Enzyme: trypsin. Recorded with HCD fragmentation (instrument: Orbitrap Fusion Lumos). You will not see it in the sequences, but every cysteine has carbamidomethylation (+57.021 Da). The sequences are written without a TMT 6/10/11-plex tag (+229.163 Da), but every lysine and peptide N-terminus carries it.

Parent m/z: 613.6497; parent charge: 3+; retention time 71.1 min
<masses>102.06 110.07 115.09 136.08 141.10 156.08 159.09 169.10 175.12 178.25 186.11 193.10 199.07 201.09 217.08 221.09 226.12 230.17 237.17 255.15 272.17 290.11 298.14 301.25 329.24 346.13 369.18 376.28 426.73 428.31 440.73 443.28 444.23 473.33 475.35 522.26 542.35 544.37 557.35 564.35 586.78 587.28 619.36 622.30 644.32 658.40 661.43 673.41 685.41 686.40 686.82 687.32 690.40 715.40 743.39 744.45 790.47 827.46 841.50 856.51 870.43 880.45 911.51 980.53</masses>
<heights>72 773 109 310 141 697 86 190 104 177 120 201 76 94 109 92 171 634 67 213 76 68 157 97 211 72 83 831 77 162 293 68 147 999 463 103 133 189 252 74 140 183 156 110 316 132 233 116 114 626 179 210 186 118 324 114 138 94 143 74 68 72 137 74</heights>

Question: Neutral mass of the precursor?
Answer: By the relation M = (m/z − 1.00728) × 3, M is 1837.927 Da.

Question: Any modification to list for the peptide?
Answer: No reportable modification.

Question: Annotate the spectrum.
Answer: 156.08 y1+; 255.15 y2+; 644.32 b4+; 743.39 b5+; 880.45 b6+; 440.73 b6++; 522.26 b7++; 586.78 b8++; 622.30 b9++; 686.82 b10++; 715.40 a5+; 102.06 imm(E); 110.07 imm(H); 136.08 imm(Y); 230.17 tag ion; 587.28 b8++ isotope; 687.32 b10++ isotope

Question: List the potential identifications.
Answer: DQGNVHYEAELVVH
Assignment confidence: 0.99
Alternatives: none

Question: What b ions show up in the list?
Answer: b4, b5, b6, b7, b8, b9 and b10.

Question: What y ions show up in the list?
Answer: y1 and y2.